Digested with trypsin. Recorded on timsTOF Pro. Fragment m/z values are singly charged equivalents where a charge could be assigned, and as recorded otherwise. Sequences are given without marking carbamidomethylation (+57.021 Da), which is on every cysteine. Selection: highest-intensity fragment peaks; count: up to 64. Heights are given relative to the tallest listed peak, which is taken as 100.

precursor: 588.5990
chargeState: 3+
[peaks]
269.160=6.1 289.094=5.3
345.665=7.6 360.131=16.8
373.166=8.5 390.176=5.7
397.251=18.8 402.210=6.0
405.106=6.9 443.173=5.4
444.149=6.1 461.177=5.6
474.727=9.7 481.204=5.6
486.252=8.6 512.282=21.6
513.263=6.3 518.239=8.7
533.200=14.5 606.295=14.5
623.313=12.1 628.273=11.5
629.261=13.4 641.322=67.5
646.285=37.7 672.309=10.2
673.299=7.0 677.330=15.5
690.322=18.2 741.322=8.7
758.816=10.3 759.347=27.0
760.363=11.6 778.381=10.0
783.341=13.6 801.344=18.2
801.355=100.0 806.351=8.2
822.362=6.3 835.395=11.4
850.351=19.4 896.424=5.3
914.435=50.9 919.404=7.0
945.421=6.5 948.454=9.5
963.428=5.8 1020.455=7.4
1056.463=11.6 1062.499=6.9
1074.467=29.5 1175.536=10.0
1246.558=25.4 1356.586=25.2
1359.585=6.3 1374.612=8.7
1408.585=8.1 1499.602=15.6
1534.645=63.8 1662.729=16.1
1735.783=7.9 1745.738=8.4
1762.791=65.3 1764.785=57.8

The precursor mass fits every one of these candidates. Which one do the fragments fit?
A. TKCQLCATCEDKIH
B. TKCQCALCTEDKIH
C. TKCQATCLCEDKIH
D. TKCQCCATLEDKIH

C, that is, TKCQATCLCEDKIH. b and y ion matches: 12 for A, 10 for B, 17 for C and 10 for D.

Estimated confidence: secure, 99%
Identified fragments:
269.160,y2 +IH
397.251,y3 +K
512.282,y4 +D
641.322,y5 +E
801.355,y6 +C
914.435,y7 +L
1074.467,y8 +C
1246.558,y10 +AT
1374.612,y11 +Q
1534.645,y12 +C
1662.729,y13 +K
390.176,b3 +TKC
518.239,b4 +Q
690.322,b6 +AT
345.665,b6++
850.351,b7 +C
963.428,b8 +L
623.313,y5-H2O
783.341,y6-H2O
896.424,y7-H2O
1056.463,y8-H2O
1356.586,y11-H2O
758.816,y12-H2O++
672.309,b6-H2O
673.299,b6-NH3
945.421,b8-H2O
822.362,a7
289.094,CQ internal
360.131,CQA internal
405.106,CED internal
461.177,CQAT internal
486.252,EDKI internal
533.200,CEDK internal